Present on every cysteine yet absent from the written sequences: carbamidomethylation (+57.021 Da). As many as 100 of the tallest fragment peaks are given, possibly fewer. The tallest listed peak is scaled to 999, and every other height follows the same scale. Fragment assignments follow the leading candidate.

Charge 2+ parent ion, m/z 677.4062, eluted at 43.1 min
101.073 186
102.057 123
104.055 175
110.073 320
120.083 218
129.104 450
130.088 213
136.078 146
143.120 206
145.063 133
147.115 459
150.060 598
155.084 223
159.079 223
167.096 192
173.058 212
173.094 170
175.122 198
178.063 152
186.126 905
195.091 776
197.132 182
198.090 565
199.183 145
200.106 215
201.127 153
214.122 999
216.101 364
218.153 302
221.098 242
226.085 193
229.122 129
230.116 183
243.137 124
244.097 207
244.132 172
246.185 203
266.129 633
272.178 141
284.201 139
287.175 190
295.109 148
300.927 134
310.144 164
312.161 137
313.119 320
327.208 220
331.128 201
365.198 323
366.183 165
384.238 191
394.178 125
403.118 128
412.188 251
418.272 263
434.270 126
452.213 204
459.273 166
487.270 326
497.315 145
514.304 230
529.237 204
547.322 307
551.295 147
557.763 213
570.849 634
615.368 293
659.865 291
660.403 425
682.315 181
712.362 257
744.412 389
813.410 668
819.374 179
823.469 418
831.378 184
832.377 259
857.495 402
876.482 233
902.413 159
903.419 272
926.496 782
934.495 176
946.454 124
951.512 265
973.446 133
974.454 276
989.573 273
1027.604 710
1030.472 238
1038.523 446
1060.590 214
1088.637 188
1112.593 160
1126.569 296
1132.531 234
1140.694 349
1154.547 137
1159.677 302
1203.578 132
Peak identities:
175.122 y1
487.270 y4
615.368 y5
744.412 y6
857.495 y7
1027.604 y9
514.304 y9(2+)
1140.694 y10
570.849 y10(2+)
214.122 b2
327.208 b3
497.315 b5
434.270 b8(2+)
186.126 a2
284.201 IGL internal
102.057 immonium E
Interpretation: NVIGLIEKPTNR
Estimated confidence: 99%
Modified residues: none
Precursor error: +14.9 ppm
Organism: Brochothrix thermosphacta
Likely co-fragmented peptide: GHAVITELTGEVK [z=2] - y1 147.115, b2 195.091, y2 246.185, b3 266.129, b4 365.198, y8 876.482, y9 989.573, y10 1088.637, y11 1159.677

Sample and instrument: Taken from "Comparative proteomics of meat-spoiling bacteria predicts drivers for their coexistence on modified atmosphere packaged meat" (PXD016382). Proteins were subjected to digestion with trypsin. Data were collected with HCD fragmentation on Q Exactive HF-X.